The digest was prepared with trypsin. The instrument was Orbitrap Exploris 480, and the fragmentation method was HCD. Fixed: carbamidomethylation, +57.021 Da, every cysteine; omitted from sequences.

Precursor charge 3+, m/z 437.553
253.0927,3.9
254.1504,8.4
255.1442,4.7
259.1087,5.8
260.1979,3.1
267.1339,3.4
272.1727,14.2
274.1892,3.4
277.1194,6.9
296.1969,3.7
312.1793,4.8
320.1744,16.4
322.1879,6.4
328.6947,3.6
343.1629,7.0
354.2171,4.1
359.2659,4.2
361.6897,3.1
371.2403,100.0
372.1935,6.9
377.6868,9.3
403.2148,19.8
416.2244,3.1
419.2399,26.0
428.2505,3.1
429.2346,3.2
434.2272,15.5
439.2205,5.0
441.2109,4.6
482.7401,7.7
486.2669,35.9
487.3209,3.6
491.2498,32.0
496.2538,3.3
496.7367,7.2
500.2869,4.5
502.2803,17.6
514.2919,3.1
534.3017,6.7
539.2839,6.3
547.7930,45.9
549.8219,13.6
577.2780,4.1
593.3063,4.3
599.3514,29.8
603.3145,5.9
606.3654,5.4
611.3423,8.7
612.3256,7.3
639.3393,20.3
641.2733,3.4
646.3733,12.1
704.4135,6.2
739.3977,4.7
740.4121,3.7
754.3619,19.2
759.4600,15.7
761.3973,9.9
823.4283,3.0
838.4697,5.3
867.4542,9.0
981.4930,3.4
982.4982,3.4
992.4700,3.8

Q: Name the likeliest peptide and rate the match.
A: SELNLDHVMPR (0.99)

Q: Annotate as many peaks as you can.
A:
255.1442,y2-NH3
272.1727,y2
320.1744,y5^2
343.1629,int NLD
377.6868,y6^2
403.2148,y3
434.2272,y7^2
482.7401,y8-NH3^2
491.2498,y8^2
502.2803,y4
539.2839,b5-H2O
547.7930,y9^2
603.3145,y10-H2O^2
612.3256,y10^2
639.3393,y5
754.3619,y6
867.4542,y7
981.4930,y8
982.4982,y8 isotope